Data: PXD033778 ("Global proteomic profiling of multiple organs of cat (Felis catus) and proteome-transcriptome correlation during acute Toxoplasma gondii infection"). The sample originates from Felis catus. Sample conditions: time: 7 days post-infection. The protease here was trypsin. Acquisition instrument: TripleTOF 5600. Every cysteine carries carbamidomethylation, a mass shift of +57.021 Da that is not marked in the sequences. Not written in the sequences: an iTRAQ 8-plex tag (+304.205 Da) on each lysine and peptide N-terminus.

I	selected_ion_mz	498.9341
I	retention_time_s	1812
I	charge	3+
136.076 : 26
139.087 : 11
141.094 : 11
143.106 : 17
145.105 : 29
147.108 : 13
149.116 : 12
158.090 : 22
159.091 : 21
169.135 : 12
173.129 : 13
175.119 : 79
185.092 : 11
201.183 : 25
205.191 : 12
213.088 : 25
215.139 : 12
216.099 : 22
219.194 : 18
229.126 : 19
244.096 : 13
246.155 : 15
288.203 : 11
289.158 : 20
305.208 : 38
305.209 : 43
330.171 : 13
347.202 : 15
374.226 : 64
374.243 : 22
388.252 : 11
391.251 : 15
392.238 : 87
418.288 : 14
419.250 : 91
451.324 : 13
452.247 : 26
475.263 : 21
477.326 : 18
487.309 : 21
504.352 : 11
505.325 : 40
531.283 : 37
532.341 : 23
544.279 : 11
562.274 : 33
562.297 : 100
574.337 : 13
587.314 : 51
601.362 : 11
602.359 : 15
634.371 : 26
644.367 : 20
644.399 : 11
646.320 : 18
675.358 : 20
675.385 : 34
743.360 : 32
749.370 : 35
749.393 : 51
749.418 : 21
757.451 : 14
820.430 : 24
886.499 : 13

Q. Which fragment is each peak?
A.
y1	175.119
y2	246.155
y3	347.202
y4	475.263
y5	562.297
y6	675.385
b1	392.238
b2	505.325
b3	634.371
b4	749.393
b5	820.430
y1-17	158.090
y2-17	229.126
y3-17	330.171
y5-18	544.279
b2-18	487.309
a2	477.326
tag ion	305.209

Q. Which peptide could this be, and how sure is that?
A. SLEDALSQTAR (prob. 99%)

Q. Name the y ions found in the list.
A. y1, y2, y3, y4, y5 and y6.